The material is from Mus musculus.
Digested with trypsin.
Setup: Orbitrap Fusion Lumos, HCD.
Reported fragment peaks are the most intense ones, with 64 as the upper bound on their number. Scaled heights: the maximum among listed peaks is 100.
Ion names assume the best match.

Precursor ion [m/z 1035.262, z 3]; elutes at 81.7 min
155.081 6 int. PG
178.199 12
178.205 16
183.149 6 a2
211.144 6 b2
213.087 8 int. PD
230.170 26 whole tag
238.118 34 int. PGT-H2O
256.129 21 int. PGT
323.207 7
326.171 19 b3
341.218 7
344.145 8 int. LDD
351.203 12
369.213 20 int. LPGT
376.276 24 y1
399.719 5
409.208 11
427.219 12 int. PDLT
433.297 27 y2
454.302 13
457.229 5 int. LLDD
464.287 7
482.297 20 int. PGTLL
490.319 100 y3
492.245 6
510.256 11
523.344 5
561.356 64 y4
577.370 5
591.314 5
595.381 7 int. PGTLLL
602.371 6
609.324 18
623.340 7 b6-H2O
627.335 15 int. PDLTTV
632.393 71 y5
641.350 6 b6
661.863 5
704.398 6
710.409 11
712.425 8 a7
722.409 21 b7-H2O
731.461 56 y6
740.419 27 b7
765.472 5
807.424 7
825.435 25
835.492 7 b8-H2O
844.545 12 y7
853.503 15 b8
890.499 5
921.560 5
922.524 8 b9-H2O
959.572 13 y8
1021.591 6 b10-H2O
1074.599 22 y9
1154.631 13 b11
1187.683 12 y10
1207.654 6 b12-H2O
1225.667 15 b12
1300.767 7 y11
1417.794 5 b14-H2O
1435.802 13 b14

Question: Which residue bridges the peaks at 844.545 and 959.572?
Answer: Difference 115.027, in line with aspartate (D) (residue mass 115.027).

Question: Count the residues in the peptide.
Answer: The peptide has 29 residues.

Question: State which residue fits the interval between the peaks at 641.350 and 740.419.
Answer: The gap equals 99.069 and corresponds to valine (V), which has a residue mass of 99.068.

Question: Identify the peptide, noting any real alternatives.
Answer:
#1 LPDLTTVISVDAPLPGTLLLDDIVAAGGK(+229.16)	very strong, 98%